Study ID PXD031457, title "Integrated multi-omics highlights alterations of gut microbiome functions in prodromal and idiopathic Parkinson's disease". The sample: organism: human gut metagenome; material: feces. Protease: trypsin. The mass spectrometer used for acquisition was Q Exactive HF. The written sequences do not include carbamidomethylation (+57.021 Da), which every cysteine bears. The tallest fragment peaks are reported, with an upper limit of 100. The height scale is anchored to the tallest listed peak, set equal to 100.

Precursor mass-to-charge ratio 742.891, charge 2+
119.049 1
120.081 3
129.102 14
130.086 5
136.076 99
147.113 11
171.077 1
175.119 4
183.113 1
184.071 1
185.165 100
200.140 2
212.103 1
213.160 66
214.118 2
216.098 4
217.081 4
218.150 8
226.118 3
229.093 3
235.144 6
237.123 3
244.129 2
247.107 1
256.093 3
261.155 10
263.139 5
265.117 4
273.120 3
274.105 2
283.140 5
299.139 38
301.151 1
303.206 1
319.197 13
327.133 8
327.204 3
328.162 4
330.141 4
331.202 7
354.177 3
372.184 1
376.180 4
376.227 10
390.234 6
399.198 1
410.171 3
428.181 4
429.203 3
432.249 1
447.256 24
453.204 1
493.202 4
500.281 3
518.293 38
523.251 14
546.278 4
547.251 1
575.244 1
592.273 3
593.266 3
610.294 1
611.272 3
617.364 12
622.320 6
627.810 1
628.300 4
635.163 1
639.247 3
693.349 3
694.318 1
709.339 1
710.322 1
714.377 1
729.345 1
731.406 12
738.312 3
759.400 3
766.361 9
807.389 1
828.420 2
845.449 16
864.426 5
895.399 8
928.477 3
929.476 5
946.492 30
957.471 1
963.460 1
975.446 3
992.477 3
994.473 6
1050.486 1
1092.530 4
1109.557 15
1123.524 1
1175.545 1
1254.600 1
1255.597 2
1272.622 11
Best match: LVYYTNNVAGATAK, very high, 99%
Monoisotopic mass: 1483.7671 Da
Share of listed intensity explained: 81%
Peaks accounted for:
- y1-18, 129.102
- y1-17, 130.086
- immonium Y, 136.076
- y1, 147.113
- a2, 185.165
- y2-18, 200.140
- b2, 213.160
- int. NV, 214.118
- int. TN, 216.098
- y2, 218.150
- int. ATA-18, 226.118
- int. NN, 229.093
- int. VY-28, 235.144
- int. YT-28, 237.123
- int. ATA, 244.129
- int. YT-18, 247.107
- int. VY, 263.139
- int. YT, 265.117
- int. YY-28, 299.139
- int. AGAT, 301.151
- y3, 319.197
- int. YY, 327.133
- int. NNV, 328.162
- int. TNN, 330.141
- b3, 376.227
- y4, 390.234
- int. NNVA, 399.198
- int. YYT-18, 410.171
- int. YYT, 428.181
- y5, 447.256
- int. YTNN, 493.202
- y6-18, 500.281
- y6, 518.293
- y11-18(2+), 546.278
- y7, 617.364
- b5-18, 622.320
- y12-18(2+), 627.810
- y12-17(2+), 628.300
- y8-17, 714.377
- y8, 731.406
- y9-17, 828.420
- y9, 845.449
- y10-18, 928.477
- y10-17, 929.476
- y10, 946.492
- y11-17, 1092.530
- y11, 1109.557
- y12-18, 1254.600
- y12-17, 1255.597
- y12, 1272.622